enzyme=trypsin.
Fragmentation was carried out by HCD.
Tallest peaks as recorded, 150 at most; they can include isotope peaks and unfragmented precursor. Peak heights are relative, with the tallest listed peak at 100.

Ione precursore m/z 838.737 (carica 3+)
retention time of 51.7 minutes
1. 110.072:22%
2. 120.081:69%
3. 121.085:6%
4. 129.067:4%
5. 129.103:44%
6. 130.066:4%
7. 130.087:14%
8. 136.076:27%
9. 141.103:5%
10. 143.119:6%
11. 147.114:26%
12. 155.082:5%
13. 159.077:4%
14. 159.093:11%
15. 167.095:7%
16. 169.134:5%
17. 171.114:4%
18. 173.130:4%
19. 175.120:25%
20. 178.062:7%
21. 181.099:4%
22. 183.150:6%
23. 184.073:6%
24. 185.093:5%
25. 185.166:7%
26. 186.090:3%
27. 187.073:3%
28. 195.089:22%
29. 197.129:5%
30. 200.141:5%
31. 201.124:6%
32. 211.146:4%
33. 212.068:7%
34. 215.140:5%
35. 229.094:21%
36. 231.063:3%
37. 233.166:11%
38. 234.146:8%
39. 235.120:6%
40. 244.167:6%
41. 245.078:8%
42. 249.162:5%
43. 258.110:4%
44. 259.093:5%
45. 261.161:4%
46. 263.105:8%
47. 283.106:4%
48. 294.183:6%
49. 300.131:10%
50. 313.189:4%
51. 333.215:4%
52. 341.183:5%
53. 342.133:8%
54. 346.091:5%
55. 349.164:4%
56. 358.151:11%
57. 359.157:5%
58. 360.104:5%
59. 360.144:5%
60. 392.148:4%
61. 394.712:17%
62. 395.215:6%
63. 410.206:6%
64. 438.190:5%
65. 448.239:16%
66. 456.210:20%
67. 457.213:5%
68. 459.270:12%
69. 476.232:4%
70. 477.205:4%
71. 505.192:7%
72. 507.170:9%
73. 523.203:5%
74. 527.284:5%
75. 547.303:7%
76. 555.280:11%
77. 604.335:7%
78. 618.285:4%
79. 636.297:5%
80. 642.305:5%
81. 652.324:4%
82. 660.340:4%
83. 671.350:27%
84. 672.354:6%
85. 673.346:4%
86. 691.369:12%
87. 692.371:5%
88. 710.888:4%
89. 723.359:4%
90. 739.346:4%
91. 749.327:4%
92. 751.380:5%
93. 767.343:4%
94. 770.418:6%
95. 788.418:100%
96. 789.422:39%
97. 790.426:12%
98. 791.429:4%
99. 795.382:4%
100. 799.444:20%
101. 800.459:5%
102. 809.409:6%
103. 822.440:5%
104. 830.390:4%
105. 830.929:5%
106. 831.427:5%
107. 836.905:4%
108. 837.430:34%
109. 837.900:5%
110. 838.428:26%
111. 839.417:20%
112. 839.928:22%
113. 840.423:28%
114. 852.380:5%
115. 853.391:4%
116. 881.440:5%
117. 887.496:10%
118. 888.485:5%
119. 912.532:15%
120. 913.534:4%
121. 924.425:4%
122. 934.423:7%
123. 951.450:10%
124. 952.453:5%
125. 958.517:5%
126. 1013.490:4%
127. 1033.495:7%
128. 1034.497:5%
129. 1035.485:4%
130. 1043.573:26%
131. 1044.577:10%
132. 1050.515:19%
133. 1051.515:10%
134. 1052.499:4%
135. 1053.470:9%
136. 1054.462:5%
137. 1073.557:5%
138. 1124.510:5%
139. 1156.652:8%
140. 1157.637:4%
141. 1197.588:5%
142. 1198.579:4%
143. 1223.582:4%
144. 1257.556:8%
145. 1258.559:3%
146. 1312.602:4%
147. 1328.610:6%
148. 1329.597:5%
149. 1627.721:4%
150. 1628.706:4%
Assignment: NNAGFPHNVVFDEDAVPSGVDVSK (near certain)
Modified residues: none
Formula: C110H164N30O38
Calculated mass: 2513.1823 Da
Intensity explained: 50%
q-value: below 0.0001
From protein: Plastocyanin (CFC21_006049, A0A9R1DAY1)
Protein positions: 88-111
Organism: Triticum aestivum
Observed mass: 2513.189 Da
Residues whose order the peaks leave open: G4-N8
Peak assignments:
147.114 y1 +K
234.146 y2 +S
333.215 y3 +V
448.239 y4 +D
547.303 y5 +V
604.335 y6 +G
691.369 y7 +S
788.418 y8 +P
394.712 y8^2+
887.496 y9 +V
958.517 y10 +A
1073.557 y11 +D
229.094 b2 +NN
300.131 b3 +A
852.380 b8
951.450 b9 +V
476.232 b9^2+
1050.515 b10 +V
1197.588 b11 +F
1312.602 b12 +D
1627.721 b15 +EDA
129.103 y1-H2O
130.087 y1-NH3
673.346 y7-H2O
770.418 y8-H2O
212.068 b2-NH3
283.106 b3-NH3
934.423 b9-NH3
1033.495 b10-NH3
129.067 internal-AG
143.119 internal-AV-CO
159.077 internal-DA-CO
169.134 internal-VP-CO
171.114 internal-AV
185.093 internal-PS
186.090 internal-NA
187.073 internal-DA
197.129 internal-VP
235.120 internal-PH
245.078 internal-DE
263.105 internal-FD
313.189 internal-NVV
341.183 internal-VPSG
349.164 internal-PHN
359.157 internal-SGVD
360.104 internal-DED
392.148 internal-FDE
456.210 internal-PSGVD
555.280 internal-PSGVDV
110.072 Imm-H
120.081 Imm-F
121.085 Imm-F isotope
395.215 y8^2+ isotope
457.213 internal-PSGVD isotope
692.371 y7 isotope
789.422 y8 isotope
790.426 y8 2nd isotope
791.429 y8 3rd isotope
952.453 b9 isotope
1034.497 b10-NH3 isotope
1051.515 b10 isotope